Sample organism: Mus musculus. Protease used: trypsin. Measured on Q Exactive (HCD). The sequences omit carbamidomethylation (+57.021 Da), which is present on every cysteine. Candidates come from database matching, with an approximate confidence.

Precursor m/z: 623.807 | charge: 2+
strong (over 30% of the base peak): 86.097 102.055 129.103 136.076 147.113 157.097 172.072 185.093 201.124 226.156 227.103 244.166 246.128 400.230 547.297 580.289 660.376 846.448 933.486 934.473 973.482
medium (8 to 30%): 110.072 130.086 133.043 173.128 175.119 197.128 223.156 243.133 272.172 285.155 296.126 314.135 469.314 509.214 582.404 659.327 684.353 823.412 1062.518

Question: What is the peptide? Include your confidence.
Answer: SPESGELFGAPR
Confidence in the match: 99%

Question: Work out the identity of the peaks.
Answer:
86.097 → Imm-L/I
102.055 → Imm-E
157.097 → a2
175.119 → y1
185.093 → b2
227.103 → PE internal
243.133 → EL internal
272.172 → y2
296.126 → b3-H2O
314.135 → b3
400.230 → y4
547.297 → y5
580.289 → y11^2+
660.376 → y6
846.448 → y8
933.486 → y9
1062.518 → y10

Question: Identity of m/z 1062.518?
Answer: mz=1062.518; ion=y10; description=the last 10 residues (ESGELFGAPR), charge 1+

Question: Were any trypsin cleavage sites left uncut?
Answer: Missed cleavages: none.